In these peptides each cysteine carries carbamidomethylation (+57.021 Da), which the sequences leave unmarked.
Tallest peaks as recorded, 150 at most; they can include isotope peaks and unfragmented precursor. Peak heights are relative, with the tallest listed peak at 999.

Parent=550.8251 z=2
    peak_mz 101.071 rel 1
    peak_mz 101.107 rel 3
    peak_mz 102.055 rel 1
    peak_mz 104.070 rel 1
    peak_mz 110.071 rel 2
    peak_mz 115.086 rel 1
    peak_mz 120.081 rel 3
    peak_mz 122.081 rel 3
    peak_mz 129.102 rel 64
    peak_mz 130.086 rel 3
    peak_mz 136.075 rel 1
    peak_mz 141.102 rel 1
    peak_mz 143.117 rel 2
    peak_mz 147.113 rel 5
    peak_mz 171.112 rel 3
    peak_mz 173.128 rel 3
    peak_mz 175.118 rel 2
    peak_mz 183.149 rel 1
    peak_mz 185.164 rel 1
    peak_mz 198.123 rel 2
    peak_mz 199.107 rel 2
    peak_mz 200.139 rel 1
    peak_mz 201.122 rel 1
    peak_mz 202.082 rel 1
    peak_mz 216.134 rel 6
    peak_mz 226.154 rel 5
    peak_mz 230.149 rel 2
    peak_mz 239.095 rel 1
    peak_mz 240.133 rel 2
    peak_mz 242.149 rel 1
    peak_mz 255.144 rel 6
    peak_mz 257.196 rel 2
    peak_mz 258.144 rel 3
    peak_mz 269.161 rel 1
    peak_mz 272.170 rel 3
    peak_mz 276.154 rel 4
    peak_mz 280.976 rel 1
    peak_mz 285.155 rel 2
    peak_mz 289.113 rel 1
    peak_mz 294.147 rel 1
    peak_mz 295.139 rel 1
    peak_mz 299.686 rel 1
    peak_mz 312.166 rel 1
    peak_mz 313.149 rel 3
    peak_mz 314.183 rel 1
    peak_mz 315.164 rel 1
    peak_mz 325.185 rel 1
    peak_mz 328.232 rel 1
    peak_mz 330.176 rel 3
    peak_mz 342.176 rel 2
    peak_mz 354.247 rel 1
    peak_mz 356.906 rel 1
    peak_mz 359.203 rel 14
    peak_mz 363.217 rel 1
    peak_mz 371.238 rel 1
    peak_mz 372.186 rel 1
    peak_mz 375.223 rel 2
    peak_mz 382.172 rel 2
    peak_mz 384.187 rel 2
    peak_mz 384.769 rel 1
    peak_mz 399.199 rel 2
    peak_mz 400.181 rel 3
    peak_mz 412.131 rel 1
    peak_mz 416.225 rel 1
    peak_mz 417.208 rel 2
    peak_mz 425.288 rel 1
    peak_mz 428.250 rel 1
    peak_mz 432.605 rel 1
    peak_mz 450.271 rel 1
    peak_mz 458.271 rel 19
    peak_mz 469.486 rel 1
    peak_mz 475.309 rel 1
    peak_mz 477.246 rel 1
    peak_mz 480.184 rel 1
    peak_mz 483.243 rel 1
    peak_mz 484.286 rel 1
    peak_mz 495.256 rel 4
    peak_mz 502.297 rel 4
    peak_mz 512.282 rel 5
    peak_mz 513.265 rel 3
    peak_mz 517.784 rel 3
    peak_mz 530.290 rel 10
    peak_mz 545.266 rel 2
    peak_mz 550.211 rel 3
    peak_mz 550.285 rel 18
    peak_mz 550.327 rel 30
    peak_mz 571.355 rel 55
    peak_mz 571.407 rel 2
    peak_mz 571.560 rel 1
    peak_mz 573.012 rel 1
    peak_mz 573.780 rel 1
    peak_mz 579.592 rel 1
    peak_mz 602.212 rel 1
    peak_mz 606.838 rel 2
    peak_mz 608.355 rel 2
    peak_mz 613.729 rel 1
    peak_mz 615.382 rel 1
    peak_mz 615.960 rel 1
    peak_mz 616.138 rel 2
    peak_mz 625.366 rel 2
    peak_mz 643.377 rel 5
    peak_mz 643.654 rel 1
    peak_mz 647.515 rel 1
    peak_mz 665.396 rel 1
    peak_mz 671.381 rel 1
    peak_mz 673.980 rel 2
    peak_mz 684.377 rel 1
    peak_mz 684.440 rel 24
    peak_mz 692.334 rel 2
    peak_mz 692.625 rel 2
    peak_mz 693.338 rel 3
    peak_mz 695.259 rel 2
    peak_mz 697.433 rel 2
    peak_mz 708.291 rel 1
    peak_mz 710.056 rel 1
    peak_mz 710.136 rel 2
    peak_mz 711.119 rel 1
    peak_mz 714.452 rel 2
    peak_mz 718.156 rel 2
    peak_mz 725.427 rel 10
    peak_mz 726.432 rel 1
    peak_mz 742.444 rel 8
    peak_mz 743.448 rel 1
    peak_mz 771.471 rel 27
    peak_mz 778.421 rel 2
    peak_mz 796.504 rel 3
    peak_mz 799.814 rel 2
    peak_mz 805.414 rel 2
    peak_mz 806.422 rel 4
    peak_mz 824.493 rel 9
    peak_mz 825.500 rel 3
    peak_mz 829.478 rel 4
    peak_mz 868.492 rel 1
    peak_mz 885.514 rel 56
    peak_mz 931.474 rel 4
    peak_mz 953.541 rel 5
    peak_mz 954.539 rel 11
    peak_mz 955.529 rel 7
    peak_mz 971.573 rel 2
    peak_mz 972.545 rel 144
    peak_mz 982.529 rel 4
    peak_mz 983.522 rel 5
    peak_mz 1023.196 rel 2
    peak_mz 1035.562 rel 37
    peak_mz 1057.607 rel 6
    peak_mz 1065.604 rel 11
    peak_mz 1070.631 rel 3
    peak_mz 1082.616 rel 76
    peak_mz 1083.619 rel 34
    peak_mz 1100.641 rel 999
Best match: KSNSIIVSPR (99%)
Modified residues: none
Calculated monoisotopic mass: 1099.6350 Da
Precursor error: +0.6 ppm
Share of listed intensity explained: 75%
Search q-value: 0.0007
Taxon: Homo sapiens
Residues whose order the peaks leave open: none
Fragment matches:
- y1, 175.12
- y2, 272.17
- y3, 359.20
- y4, 458.27
- y5, 571.36
- y6, 684.44
- y7, 771.47
- y8, 885.51
- y9, 972.55
- b2, 216.13
- b3, 330.18
- b4, 417.21
- b5, 530.29
- b6, 643.38
- b7, 742.44
- b8, 829.48
- y2-NH3, 255.14
- y3-NH3, 342.18
- y8-NH3, 868.49
- y9-H2O, 954.54
- b2-H2O, 198.12
- b2-NH3, 199.11
- b3-H2O, 312.17
- b3-NH3, 313.15
- b4-H2O, 399.20
- b4-NH3, 400.18
- b5-H2O, 512.28
- b5-NH3, 513.27
- b6-H2O, 625.37
- a1, 101.11
- a5, 502.30
- a6, 615.38
- a7, 714.45
- parent, 1100.64
- internal SNS, 289.11
- internal NSI, 315.16
- internal NSII, 428.25
- b7 isotope, 743.45

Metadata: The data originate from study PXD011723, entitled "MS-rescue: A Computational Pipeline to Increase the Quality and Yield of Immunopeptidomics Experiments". This sample is of Homo sapiens origin. Prep note: protease digestion skipped. Spectra from Orbitrap Fusion Lumos.